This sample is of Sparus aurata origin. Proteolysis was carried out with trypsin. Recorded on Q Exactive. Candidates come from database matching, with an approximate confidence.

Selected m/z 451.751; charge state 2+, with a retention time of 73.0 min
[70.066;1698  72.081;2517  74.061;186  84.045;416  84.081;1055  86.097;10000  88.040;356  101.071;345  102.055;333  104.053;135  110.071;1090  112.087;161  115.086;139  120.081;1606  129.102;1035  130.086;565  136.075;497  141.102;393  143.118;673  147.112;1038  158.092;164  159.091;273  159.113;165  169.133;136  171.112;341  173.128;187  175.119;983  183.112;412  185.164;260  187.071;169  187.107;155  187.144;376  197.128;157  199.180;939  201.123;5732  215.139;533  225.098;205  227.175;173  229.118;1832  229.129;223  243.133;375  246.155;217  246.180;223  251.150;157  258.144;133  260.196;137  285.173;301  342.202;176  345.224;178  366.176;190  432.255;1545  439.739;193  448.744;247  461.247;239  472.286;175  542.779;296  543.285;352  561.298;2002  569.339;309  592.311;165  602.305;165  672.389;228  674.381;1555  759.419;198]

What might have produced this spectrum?
DLLESVAR - secure

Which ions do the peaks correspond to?
ion	m/z
immonium V	72.081
immonium E-H2O	84.045
immonium L/I	86.097
a1+	88.040
immonium E	102.055
immonium R-NH3	112.087
int VA-CO	143.118
y1-NH3+	158.092
int SV-CO	159.113
int VA	171.112
y1+	175.119
int SV	187.107
int LL-CO	199.180
a2+	201.123
int LE-CO	215.139
int LL	227.175
b2+	229.118
y2-NH3+	229.129
int LE	243.133
y2+	246.155
int SVA	258.144
b3+	342.202
y3+	345.224
y4+	432.255
y5-H2O+	543.285
y5+	561.298
y6+	674.381

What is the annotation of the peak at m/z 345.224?
m/z 345.224 = y3+; the last 3 residues (VAR), charge 1+.